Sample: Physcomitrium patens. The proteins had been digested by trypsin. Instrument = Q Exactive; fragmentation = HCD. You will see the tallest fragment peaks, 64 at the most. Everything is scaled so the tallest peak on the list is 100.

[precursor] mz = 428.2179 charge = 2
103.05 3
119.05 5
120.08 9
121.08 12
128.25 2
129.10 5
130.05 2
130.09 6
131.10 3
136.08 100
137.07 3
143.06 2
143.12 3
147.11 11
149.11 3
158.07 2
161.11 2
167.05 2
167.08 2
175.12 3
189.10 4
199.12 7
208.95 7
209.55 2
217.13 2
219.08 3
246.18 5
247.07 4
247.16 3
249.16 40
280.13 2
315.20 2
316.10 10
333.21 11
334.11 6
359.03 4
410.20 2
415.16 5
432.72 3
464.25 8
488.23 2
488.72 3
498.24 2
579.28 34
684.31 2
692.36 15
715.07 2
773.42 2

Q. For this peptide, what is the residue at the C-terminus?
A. That is lysine (K).

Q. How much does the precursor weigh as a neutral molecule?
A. A neutral mass of 854.421 Da follows from (m/z − 1.00728) × 2.

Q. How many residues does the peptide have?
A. 7 residues long.

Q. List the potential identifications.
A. YIDMSVK
Confidence: 0.99

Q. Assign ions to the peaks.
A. y(1)-H2O 129.10, y(1)-NH3 130.09, imm. Y 136.08, y(1) 147.11, internal MS 219.08, y(2) 246.18, internal DM 247.07, a(2) 249.16, y(3)-H2O 315.20, internal DMS-H2O 316.10, y(3) 333.21, internal DMS 334.11, y(4) 464.25, y(5) 579.28, y(6) 692.36

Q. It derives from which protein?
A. ATP synthase delta chain, chloroplastic (LOC112275487, A0A2K1II71), residues 305 to 311; the same sequence is also encoded elsewhere (other genes: 2).